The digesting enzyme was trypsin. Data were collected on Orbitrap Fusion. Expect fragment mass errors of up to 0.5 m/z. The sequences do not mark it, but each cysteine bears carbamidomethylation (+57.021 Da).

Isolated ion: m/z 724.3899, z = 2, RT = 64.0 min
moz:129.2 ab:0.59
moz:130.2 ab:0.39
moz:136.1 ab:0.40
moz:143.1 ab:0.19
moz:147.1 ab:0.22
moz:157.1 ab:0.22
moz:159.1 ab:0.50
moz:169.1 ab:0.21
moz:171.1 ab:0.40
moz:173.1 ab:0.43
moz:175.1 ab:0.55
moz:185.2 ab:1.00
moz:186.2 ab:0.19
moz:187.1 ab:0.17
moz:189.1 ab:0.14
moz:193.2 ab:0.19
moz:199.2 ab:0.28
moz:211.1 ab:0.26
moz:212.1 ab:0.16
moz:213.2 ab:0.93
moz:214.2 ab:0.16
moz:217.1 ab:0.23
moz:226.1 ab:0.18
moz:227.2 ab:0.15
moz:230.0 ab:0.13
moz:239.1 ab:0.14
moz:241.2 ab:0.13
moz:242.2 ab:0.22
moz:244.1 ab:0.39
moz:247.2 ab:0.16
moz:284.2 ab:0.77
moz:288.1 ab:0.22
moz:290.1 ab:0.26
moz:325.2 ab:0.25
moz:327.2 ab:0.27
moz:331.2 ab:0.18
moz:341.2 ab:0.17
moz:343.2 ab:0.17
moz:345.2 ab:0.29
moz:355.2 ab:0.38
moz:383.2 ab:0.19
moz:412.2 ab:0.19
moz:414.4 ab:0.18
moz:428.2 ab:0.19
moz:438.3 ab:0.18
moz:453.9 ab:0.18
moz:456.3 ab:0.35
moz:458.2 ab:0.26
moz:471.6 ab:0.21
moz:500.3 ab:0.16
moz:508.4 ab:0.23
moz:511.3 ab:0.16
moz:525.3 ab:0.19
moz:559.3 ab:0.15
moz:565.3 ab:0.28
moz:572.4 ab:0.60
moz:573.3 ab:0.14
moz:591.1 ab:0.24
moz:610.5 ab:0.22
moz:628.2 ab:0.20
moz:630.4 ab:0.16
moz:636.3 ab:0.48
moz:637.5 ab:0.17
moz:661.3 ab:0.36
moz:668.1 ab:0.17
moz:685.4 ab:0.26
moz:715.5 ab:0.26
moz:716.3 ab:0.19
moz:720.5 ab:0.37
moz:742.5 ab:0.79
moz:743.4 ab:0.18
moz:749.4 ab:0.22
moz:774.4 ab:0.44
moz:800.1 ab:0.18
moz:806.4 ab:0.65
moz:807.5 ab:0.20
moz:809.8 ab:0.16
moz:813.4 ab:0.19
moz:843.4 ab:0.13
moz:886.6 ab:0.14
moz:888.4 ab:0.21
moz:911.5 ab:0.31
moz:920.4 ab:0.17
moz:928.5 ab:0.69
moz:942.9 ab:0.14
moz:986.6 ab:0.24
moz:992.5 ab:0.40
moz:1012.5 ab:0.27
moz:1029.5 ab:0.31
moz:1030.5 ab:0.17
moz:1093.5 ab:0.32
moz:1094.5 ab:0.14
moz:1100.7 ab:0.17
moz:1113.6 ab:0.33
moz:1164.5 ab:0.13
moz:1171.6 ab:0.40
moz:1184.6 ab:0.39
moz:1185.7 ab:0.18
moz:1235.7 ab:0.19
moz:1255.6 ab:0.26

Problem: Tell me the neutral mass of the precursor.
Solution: Mass (neutral) 1446.765 Da, computed as (m/z − 1.00728) × 2.

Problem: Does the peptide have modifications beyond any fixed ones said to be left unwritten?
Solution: Yes: oxidation on M12.

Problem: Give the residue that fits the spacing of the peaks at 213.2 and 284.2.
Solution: Gap of 71.0 observed, consistent with residue mass 71.0 for alanine (A).

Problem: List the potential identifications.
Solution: IVAATWGIAAAM[+15.9949]TR
How sure: 99%

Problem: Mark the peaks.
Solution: 157.1 [y_1-H2O], 159.1 [W immonium], 175.1 [y_1], 185.2 [a_2], 213.2 [b_2], 284.2 [b_3], 327.2 [a_4], 355.2 [b_4], 438.3 [b_5-H2O], 456.3 [b_5], 565.3 [y_5], 636.3 [y_6], 637.5 [y_6 13C], 668.1 [y_13 2+], 715.5 [prec-H2O 2+], 749.4 [y_7], 806.4 [y_8], 807.5 [y_8 13C], 992.5 [y_9], 1093.5 [y_10], 1094.5 [y_10 13C], 1164.5 [y_11], 1235.7 [y_12], 1255.6 [b_13-H2O]

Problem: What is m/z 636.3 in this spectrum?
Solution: Ion: y_6. m/z: 636.3. Corresponds to the last 6 residues (AAAMTR), charge 1+.